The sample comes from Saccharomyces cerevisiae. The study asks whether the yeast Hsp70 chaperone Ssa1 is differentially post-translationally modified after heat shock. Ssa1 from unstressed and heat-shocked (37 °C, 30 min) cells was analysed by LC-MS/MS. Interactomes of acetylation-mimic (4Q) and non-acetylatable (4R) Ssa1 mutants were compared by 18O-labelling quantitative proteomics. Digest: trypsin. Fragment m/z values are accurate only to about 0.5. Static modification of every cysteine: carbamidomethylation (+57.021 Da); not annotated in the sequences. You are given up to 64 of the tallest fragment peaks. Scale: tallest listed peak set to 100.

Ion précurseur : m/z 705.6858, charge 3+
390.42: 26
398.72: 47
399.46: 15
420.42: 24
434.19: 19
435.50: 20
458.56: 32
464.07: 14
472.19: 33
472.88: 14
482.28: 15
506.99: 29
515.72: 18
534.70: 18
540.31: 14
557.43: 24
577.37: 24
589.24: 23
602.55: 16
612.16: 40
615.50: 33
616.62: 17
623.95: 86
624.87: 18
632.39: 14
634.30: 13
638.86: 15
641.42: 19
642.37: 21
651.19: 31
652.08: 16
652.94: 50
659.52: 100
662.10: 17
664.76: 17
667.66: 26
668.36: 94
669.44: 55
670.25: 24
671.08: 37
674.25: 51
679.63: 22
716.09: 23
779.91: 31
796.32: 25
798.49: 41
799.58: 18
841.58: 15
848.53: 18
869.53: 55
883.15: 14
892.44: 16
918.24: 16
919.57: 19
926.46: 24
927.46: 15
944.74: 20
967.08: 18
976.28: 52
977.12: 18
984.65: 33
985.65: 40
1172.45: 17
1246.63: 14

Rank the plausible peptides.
{"NYRPHQFSTDALQHSSVK": 0.99}

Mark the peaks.
398.72 → b_6 2+
420.42 → y_4
434.19 → b_3
435.50 → y_8 2+
472.19 → b_7 2+
515.72 → b_8 2+
540.31 → y_5-NH3
557.43 → y_5
623.95 → b_10 2+
659.52 → b_11 2+
668.36 → b_5
779.91 → b_13 2+
796.32 → b_6
798.49 → y_7
799.58 → y_7 isotope
841.58 → y_15 2+
848.53 → b_14 2+
869.53 → y_8
883.15 → b_15-H2O 2+
919.57 → y_16 2+
926.46 → b_7-NH3 or b_16-H2O 2+
984.65 → y_9
1172.45 → y_11
1246.63 → b_10

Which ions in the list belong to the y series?
y4, y5, y7, y8, y9, y11, y15 and y16.

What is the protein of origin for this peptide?
Pre-rRNA-processing protein ESF1 (ESF1, Q06344), residues 316 to 333.

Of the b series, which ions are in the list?
b3, b5, b6, b7, b8, b10, b11, b13 and b14.